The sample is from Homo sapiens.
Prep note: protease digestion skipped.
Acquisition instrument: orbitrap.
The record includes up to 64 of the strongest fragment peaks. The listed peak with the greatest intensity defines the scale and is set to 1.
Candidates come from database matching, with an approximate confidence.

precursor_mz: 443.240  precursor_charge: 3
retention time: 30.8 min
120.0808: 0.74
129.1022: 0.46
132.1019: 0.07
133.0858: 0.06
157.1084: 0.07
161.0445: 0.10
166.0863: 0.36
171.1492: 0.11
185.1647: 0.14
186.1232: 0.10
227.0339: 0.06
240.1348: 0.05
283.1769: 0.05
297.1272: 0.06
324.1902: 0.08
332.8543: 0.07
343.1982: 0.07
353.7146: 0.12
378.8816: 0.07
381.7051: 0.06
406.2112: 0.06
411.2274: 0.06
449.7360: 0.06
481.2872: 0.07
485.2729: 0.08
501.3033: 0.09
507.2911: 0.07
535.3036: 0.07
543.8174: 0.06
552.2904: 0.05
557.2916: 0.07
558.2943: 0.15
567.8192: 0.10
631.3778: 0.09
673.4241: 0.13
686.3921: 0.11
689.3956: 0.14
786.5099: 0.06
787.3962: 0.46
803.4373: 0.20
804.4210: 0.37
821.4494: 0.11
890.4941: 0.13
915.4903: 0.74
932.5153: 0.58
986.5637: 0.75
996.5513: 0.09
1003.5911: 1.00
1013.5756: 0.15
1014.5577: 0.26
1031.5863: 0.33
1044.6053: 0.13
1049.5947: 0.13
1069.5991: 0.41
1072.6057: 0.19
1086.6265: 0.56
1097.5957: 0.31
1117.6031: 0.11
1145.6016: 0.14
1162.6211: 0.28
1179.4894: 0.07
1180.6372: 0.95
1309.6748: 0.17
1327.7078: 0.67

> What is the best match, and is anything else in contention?
1. RRYGRDKVMF, 99%

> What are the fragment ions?
120.0808 imm(F), 157.1084 b2(2+), 166.0863 y1, 297.1272 y2, 343.1982 internal DKV, 507.2911 b8-H2O(2+), 689.3956 b5, 787.3962 b6-NH3, 804.4210 b6, 915.4903 b7-NH3, 932.5153 b7, 1003.5911 a8, 1013.5756 b8-H2O, 1014.5577 b8-NH3, 1031.5863 b8, 1145.6016 b9-NH3, 1162.6211 b9, 1327.7078 parent

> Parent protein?
Docking protein 1 (DOK1, Q99704), residues 207 to 216.